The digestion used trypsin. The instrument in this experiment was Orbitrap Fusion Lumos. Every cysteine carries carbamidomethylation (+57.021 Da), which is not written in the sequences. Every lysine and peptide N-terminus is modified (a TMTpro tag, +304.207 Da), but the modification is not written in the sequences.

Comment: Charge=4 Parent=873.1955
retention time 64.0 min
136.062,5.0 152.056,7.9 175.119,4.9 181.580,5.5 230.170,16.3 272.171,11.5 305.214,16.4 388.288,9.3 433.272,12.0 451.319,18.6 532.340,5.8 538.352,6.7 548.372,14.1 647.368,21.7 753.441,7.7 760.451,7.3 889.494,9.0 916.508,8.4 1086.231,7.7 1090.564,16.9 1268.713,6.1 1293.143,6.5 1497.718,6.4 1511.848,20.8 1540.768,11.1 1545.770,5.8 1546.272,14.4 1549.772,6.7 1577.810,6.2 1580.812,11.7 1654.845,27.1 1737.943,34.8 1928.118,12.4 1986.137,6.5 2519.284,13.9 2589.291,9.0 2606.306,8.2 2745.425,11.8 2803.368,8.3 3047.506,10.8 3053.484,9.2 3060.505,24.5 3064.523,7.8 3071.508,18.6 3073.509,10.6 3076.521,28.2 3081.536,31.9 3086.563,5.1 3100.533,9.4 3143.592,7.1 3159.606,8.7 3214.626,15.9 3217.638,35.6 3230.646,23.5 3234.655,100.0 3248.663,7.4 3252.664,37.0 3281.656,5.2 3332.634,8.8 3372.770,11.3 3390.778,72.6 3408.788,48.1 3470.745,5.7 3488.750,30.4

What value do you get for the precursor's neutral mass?
(m/z − 1.00728) × 4 = 3488.753 Da.

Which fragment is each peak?
305.21	intact tag
433.27	b1
451.32	y1
532.34	b2
647.37	b3
753.44	y4
760.45	b4
889.49	b5
916.51	y5
1090.56	b7
1268.71	y9
1511.85	y11
1654.85	b12-H3PO4
1737.94	y13
2745.43	y22-H3PO4

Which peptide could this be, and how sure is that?
QVDLESNPQNRS(+79.97)PESRPGVVYSNTK, probability 98%

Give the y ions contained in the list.
y1, y4, y5, y9, y11 and y13.

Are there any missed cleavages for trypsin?
After R11; 1 in total.

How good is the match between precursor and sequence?
Expected m/z 873.1959; deviation -0.5 ppm.